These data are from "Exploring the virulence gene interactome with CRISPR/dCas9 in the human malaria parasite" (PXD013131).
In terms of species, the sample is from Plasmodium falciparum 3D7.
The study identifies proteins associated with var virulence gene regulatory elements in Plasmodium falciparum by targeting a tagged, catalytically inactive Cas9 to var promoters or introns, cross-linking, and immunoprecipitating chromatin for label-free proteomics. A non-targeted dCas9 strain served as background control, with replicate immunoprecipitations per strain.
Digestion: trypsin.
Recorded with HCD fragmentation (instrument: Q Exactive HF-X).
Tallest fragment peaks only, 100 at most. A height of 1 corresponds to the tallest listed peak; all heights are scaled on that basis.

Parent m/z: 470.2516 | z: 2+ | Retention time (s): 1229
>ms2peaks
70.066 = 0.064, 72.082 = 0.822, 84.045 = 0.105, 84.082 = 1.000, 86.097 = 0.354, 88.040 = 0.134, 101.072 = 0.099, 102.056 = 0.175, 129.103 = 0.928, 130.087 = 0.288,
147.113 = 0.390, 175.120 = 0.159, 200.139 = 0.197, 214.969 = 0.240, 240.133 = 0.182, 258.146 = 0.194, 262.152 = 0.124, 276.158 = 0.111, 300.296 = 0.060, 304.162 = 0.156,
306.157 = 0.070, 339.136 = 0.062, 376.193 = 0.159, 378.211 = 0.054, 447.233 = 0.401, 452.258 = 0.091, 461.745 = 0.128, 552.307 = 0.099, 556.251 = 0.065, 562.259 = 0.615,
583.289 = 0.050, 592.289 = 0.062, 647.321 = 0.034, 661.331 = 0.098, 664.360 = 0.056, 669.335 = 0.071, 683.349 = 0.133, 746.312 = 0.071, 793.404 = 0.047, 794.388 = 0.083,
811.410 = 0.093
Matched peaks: 84.045 -> imm E-H2O; 84.082 -> imm K-NH3; 86.097 -> imm L/I; 101.072 -> imm Q; 102.056 -> imm E; 129.103 -> y1-H2O; 130.087 -> y1-NH3; 147.113 -> y1; 240.133 -> b2-NH3; 258.146 -> y2-H2O; 276.158 -> y2; 461.745 -> p-NH3(2+); 552.307 -> y4; 647.321 -> b5-NH3; 664.360 -> b5; 683.349 -> y5; 793.404 -> b6; 794.388 -> y6-NH3; 811.410 -> y6
Peptide call: KQMYIEK (99%)
PTMs: none
Formula: C42H70N10O12S
Error: -0.9 ppm
Intensity explained: 54%
Backbone bonds with an ion: 5 of 6
From protein: 60S acidic ribosomal protein P0 (PF3D7_1130200, Q8II61)
Organism: Plasmodium falciparum
Precursor neutral mass: 938.489 Da